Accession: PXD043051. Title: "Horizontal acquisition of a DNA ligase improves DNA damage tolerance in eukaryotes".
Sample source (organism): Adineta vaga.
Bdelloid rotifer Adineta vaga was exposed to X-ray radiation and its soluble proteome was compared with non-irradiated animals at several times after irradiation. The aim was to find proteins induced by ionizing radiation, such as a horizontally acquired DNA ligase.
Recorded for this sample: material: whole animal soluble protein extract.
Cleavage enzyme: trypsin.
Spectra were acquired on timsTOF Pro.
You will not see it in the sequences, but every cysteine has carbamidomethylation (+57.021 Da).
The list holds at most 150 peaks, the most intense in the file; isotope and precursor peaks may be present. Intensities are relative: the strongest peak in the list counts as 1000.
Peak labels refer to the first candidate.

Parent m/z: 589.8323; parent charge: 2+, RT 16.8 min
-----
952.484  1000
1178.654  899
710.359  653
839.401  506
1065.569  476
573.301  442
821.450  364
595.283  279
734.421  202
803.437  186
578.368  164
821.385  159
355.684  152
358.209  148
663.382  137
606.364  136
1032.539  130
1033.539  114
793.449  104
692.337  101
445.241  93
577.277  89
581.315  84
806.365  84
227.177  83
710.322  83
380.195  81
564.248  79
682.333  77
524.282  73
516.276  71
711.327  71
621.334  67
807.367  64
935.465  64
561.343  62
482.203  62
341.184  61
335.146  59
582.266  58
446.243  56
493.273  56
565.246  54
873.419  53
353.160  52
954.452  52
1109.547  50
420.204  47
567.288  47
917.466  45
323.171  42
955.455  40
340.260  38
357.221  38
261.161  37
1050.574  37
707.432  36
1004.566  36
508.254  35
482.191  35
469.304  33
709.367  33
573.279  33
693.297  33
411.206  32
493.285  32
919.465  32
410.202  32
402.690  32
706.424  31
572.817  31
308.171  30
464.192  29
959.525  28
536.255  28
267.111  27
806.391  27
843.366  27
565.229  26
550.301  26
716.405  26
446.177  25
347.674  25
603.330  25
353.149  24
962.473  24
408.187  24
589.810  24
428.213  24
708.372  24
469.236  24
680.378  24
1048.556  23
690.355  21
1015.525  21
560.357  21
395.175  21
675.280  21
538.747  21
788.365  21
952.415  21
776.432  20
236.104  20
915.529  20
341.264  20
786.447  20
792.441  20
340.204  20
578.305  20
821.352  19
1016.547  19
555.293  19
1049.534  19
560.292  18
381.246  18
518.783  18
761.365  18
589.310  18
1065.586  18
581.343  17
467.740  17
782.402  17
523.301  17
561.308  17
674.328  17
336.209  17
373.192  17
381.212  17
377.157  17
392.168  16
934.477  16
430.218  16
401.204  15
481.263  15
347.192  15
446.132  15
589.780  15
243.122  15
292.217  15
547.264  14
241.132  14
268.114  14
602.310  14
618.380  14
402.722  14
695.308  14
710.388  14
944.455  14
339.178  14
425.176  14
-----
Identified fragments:
- y3 +PNK, 358.209
- y4 +S, 445.241
- y5 +A, 516.276
- y6 +G, 573.301
- y7 +H, 710.359
- y7++, 355.684
- y8 +E, 839.401
- y8++, 420.204
- y9 +L, 952.484
- y10 +L, 1065.569
- b2 +LL, 227.177
- b3 +L, 340.260
- b4 +E, 469.304
- b5 +H, 606.364
- b6 +G, 663.382
- b7 +A, 734.421
- b8 +S, 821.450
- b10 +PN, 1032.539
- y3-NH3, 341.184
- y4-NH3, 428.213
- y6-H2O, 555.293
- y8-H2O, 821.385
- y9-H2O, 934.477
- y9-NH3, 935.465
- y9-H2O++, 467.740
- y10-NH3, 1048.556
- y10-H2O++, 524.282
- b7-H2O, 716.405
- b8-H2O, 803.437
- b10-NH3, 1015.525
- a5, 578.368
- a7, 706.424
- precursor-NH3++, 581.315
- precursor, 1178.654
- int. EH, 267.111
- int. HGAS, 353.160
- int. LEH, 380.195
- b3 M+1, 341.264
- y4 M+1, 446.243
- b10 M+1, 1033.539
Hits:
  LLLEHGASPNK | confident, 99%
Modified residues: none
Elemental formula: C52H87N15O16
Monoisotopic mass: 1177.6455 Da
Mass error: +3.8 ppm
Matched intensity: 65%
Cleavages seen: 9 of 10
Precursor neutral mass: 1177.650 Da
Residues the ladder does not order: P9-N10